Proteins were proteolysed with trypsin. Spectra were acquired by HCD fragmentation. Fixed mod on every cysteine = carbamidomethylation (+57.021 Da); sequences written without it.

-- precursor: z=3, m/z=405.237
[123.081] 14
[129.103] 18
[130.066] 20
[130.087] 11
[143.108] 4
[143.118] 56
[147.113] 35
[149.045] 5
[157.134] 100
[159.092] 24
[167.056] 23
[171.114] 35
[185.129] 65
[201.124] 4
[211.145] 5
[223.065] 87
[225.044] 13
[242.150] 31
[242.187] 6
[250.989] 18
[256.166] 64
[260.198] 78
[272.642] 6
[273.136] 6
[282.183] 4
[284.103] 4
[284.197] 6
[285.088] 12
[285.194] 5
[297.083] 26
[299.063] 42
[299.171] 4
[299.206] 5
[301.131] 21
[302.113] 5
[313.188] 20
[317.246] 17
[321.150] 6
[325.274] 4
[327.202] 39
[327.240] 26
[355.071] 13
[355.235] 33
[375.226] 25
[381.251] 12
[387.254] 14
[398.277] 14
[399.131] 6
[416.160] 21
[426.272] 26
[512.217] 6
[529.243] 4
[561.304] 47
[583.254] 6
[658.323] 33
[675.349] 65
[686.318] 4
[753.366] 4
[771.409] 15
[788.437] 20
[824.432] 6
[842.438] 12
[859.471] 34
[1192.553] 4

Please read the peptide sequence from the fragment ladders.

Given a precursor m/z of 405.237 and a charge of 3+, the neutral mass equals 1212.689 Da.

y ladder, read from the C-terminal end, beginning with water plus a proton (19.018):
y1 147.113: +128.095 = K
y2 260.198: +113.085 = L/I
y3 375.226: +115.028 = D
y4 561.304: +186.078 = W
y5 675.349: +114.045 = N
y6 788.437: +113.088 = L/I
y7 859.471: +71.034 = A
From the last y ion to the intact peptide (MH+): 354.23 = residues not identified by this step

b fragments, read from the N-terminus, starting with one proton (1.007):
b2 185.129: +184.122 = possibly A + L/I (order not shown)
b3 256.166: +71.037 = A
b4 355.235: +99.069 = V
b5 426.272: +71.037 = A

Result: [gap 184.122]AVALNWDLK, incomplete where a mass is shown. Any L could be I.

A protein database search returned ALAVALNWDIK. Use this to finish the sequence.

184.122: AL, 184.121 by calculation
Peptide mass: 1212.687 Da (calculated).

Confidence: firm
Fragment ions:
| m/z | ion |
|---|---|
| 157.134 | a2 |
| 260.198 | y2 |
| 675.349 | y5 |
| 185.129 | b2 |
| 256.166 | b3 |
| 143.118 | int(AV-CO) |
| 561.304 | y4 |
| 171.114 | int(AV) |
| 147.113 | y1 |
| 859.471 | y7 |
| 355.235 | b4 |
| 658.323 | y5-NH3 |
| 242.150 | int(AVA) |
| 327.240 | a4 |
| 426.272 | b5 |
| 375.226 | y3 |
| 159.092 | W immonium |
| 416.160 | int(NWD) |
| 301.131 | int(NW) |
| 788.437 | y6 |
| 129.103 | y1-H2O |
| 771.409 | y6-NH3 |
| 398.277 | a5 |
| 842.438 | y7-NH3 |
| 130.087 | y1-NH3 |
| 273.136 | int(NW-CO) |
| 284.197 | int(LAV) |
| 272.642 | y4-NH3(2+) |
| 242.187 | y2-H2O |
| 302.113 | int(WD) |
| 299.171 | int(ALN) |
| 529.243 | int(LNWD) |